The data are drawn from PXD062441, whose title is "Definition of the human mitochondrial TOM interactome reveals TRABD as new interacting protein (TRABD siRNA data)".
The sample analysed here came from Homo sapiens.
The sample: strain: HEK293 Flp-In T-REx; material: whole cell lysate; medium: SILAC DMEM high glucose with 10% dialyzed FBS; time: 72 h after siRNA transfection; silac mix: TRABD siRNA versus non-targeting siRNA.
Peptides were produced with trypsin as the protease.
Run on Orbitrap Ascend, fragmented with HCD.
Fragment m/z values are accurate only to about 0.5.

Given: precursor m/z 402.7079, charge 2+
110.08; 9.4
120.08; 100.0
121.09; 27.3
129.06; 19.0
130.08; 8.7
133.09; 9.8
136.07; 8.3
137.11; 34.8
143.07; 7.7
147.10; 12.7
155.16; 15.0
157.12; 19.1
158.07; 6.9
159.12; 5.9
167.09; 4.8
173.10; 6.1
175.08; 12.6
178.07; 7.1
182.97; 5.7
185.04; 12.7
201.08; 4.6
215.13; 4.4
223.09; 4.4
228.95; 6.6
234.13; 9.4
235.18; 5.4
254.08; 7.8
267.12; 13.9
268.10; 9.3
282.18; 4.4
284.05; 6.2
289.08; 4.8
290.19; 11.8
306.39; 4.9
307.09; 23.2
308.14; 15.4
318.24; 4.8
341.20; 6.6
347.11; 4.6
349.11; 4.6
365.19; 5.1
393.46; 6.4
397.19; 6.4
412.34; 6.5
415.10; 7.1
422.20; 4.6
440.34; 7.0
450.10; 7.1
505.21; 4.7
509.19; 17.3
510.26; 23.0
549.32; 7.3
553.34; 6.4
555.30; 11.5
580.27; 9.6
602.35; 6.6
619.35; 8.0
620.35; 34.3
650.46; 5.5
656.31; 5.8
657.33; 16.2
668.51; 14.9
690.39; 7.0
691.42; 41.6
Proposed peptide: LAGDTEAK
Posterior probability: 50%
Alternative assignments: (+42.01)-AASADLSK (prob. 25%)
The evidence is split between these peptides.
Peak annotations for the first candidate:
110.08; 9.4 ?
120.08; 100.0 ?
121.09; 27.3 ?
129.06; 19.0 y1-H2O
130.08; 8.7 ?
133.09; 9.8 ?
136.07; 8.3 ?
137.11; 34.8 ?
143.07; 7.7 ?
147.10; 12.7 y1
155.16; 15.0 ?
157.12; 19.1 a2
158.07; 6.9 ?
159.12; 5.9 ?
167.09; 4.8 b2-H2O
173.10; 6.1 ?
175.08; 12.6 ?
178.07; 7.1 ?
182.97; 5.7 ?
185.04; 12.7 b2
201.08; 4.6 ?
215.13; 4.4 ?
223.09; 4.4 ?
228.95; 6.6 ?
234.13; 9.4 ?
235.18; 5.4 ?
254.08; 7.8 ?
267.12; 13.9 ?
268.10; 9.3 ?
282.18; 4.4 ?
284.05; 6.2 ?
289.08; 4.8 ?
290.19; 11.8 ?
306.39; 4.9 ?
307.09; 23.2 ?
308.14; 15.4 ?
318.24; 4.8 ?
341.20; 6.6 ?
347.11; 4.6 y3
349.11; 4.6 ?
365.19; 5.1 ?
393.46; 6.4 ?
397.19; 6.4 ?
412.34; 6.5 ?
415.10; 7.1 ?
422.20; 4.6 ?
440.34; 7.0 b5-H2O
450.10; 7.1 ?
505.21; 4.7 ?
509.19; 17.3 ?
510.26; 23.0 ?
549.32; 7.3 ?
553.34; 6.4 ?
555.30; 11.5 ?
580.27; 9.6 ?
602.35; 6.6 y6-H2O
619.35; 8.0 ?
620.35; 34.3 y6
650.46; 5.5 ?
656.31; 5.8 ?
657.33; 16.2 ?
668.51; 14.9 ?
690.39; 7.0 ?
691.42; 41.6 y7